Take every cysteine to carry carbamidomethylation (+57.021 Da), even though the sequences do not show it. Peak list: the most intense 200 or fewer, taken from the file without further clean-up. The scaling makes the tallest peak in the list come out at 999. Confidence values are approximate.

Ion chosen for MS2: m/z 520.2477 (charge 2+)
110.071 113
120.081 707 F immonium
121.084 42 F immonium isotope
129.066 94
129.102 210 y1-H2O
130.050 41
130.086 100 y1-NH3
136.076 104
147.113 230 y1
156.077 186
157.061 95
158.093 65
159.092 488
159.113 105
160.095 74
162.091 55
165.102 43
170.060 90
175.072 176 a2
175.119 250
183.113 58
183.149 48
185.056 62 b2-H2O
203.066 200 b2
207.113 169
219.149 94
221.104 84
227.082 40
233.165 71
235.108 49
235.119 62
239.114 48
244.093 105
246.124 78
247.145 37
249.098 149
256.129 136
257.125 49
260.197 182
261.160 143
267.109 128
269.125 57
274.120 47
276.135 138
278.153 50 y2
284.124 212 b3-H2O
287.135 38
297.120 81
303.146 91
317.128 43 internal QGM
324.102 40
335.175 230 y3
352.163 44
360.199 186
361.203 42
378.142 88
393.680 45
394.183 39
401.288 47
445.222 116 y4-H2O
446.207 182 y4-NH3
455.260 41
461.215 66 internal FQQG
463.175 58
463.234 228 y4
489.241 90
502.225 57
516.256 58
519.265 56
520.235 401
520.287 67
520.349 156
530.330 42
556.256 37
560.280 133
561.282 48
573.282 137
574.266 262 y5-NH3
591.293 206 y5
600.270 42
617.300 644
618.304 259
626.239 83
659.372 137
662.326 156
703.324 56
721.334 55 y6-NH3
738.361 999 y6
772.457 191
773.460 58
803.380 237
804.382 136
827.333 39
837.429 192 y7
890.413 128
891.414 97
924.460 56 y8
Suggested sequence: N(deam)SVFQQGMK
Probability: 0.99
Molecular formula: C44H70N12O15S
Share of listed intensity explained: 36%
Bonds covered: 8 of 8
Order not fixed by the main ion series: none

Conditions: Source species: Homo sapiens. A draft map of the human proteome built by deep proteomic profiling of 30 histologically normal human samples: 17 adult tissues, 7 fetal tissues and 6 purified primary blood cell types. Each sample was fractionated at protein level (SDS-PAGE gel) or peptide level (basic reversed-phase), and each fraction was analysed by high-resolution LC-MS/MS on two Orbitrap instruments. The sample: clinical group: histologically normal; time: adult; material: frontal cortex; extract: basic reversed-phase peptide fractionation; method: basic reversed-phase fractionation, LTQ Orbitrap Elite; fraction: 24. Proteins were subjected to digestion with trypsin. Ions fragmented via HCD.